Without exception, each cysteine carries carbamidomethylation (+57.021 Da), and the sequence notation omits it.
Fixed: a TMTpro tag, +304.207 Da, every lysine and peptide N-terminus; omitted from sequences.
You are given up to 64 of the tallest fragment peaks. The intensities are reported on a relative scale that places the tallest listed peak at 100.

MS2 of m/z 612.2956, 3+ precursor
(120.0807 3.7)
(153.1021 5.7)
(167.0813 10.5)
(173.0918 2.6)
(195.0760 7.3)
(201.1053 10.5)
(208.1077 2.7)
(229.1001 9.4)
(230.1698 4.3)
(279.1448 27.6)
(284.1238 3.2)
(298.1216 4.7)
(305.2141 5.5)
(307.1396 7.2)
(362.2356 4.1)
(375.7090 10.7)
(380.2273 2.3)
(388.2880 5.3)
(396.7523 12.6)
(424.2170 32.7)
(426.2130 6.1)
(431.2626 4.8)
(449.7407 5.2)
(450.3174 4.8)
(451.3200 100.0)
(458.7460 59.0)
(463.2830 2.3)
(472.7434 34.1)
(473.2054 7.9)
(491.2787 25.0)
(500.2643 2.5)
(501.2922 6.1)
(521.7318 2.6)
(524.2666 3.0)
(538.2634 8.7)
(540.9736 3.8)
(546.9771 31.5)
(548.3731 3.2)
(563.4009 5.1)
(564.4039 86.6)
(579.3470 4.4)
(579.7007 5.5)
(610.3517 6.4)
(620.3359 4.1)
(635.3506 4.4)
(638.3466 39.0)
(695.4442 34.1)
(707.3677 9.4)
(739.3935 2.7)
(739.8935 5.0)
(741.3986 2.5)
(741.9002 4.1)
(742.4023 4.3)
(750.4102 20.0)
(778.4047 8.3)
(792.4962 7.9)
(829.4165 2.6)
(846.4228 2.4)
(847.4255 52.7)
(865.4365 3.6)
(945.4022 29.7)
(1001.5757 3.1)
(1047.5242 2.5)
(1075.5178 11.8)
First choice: GEFS(+79.97)AS(+79.97)PMLK (0.99)
Bond coverage: 7 of 9; From protein: Serine/arginine repetitive matrix protein 2 (SRRM2, Q9UQ35); Protein's organism: Homo sapiens; Residues whose order the peaks leave open: S4-S6
What each peak is:
(120.0807 3.7) immonium F
(153.1021 5.7) ?
(167.0813 10.5) ?
(173.0918 2.6) ?
(195.0760 7.3) ?
(201.1053 10.5) internal PM-CO
(208.1077 2.7) ?
(229.1001 9.4) internal PM
(230.1698 4.3) ?
(279.1448 27.6) ?
(284.1238 3.2) ?
(298.1216 4.7) ?
(305.2141 5.5) intact tag
(307.1396 7.2) ?
(362.2356 4.1) b1
(375.7090 10.7) ?
(380.2273 2.3) ?
(388.2880 5.3) ?
(396.7523 12.6) y4 2+
(424.2170 32.7) ?
(426.2130 6.1) ?
(431.2626 4.8) y5-H3PO4 2+
(449.7407 5.2) ?
(450.3174 4.8) ?
(451.3200 100.0) y1
(458.7460 59.0) ?
(463.2830 2.3) a2
(472.7434 34.1) ?
(473.2054 7.9) ?
(491.2787 25.0) b2
(500.2643 2.5) ?
(501.2922 6.1) ?
(521.7318 2.6) ?
(524.2666 3.0) ?
(538.2634 8.7) ?
(540.9736 3.8) ?
(546.9771 31.5) ?
(548.3731 3.2) ?
(563.4009 5.1) ?
(564.4039 86.6) y2
(579.3470 4.4) ?
(579.7007 5.5) ?
(610.3517 6.4) a3
(620.3359 4.1) b3-H2O
(635.3506 4.4) ?
(638.3466 39.0) b3
(695.4442 34.1) y3
(707.3677 9.4) b4-H3PO4
(739.3935 2.7) ?
(739.8935 5.0) ?
(741.3986 2.5) ?
(741.9002 4.1) ?
(742.4023 4.3) ?
(750.4102 20.0) ?
(778.4047 8.3) b5-H3PO4
(792.4962 7.9) y4
(829.4165 2.6) ?
(846.4228 2.4) ?
(847.4255 52.7) ?
(865.4365 3.6) ?
(945.4022 29.7) b6-H3PO4
(1001.5757 3.1) ?
(1047.5242 2.5) ?
(1075.5178 11.8) ?

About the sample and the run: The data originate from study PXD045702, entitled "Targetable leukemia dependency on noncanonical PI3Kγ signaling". Source species: Homo sapiens. The study examines the dependency of acute leukemia cells on noncanonical PI3Kγ signaling, including PAK1 as a substrate, and the effects of the PI3Kγ inhibitor eganelisib. These runs are two injections of one TMTpro-18plex multiplexed phosphopeptide-enriched sample, so the conditions are mixed within each run. Experimental condition: extract: phosphopeptide enrichment (Fe-NTA). Cleaved with trypsin. Fragmentation: HCD; instrument: Orbitrap Fusion Lumos.